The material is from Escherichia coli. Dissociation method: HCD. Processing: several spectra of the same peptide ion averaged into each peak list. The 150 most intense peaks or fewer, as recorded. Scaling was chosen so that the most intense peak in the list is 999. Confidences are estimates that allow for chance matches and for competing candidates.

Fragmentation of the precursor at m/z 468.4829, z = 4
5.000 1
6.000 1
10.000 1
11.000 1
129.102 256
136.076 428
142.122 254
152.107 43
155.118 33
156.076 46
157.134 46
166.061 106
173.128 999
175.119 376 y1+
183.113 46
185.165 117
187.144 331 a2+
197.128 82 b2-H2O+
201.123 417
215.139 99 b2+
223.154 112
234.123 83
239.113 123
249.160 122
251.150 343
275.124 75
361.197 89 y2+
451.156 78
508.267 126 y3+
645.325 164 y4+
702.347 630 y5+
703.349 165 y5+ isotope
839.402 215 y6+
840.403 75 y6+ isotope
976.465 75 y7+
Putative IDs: {"ITVLHTN[Deamidated]DHHGHFWR": "secure, 99%"}
Modified residues: deamidation on N7
Elemental formula: C85H119N27O22
Share of listed intensity explained: 39%
Protein: Protein UshA (ushA, P07024)
Residues: 34-48
Taxon: Escherichia coli
Stretches of unproven order: I1-T2, V3-D8